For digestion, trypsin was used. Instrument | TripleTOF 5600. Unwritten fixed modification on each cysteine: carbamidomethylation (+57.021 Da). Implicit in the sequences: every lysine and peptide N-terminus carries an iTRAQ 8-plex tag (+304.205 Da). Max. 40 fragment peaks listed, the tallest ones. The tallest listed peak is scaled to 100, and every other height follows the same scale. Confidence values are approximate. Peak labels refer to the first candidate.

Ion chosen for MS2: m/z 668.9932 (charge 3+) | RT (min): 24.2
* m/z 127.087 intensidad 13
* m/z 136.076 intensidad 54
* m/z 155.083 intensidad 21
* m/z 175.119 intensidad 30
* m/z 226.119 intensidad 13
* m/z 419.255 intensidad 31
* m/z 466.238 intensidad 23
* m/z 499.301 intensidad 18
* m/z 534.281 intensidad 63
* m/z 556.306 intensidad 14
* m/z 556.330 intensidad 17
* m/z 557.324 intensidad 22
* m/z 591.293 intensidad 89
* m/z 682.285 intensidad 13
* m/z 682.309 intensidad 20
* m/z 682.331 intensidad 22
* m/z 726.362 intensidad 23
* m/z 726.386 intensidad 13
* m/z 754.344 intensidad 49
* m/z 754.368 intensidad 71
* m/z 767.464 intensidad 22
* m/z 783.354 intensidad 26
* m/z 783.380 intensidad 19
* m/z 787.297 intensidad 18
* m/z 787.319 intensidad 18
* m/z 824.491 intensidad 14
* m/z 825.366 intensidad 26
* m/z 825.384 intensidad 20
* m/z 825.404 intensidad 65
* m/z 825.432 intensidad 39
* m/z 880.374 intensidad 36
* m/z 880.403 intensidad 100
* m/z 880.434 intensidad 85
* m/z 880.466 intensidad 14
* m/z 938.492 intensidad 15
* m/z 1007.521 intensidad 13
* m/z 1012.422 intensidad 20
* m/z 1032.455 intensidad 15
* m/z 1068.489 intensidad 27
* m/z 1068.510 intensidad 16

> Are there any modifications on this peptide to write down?
No reportable modification.

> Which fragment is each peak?
175.12 y(1)+ +R; 466.24 y(3)+ +QY; 682.31 y(5)+ +SE; 783.35 y(6)+ +T; 880.40 y(7)+ +P; 1068.49 y(9)+ +ST; 591.29 y(10)++ +I; 419.26 b(1)+ +N; 1007.52 b(7)-NH3+; 136.08 imm. Y

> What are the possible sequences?
NNGYAISTPTSEQYR
Confidence: highly likely

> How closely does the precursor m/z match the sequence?
The m/z calculates to 669.0025, so the error is -13.8 ppm.

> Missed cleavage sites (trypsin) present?
Missed cleavages: none.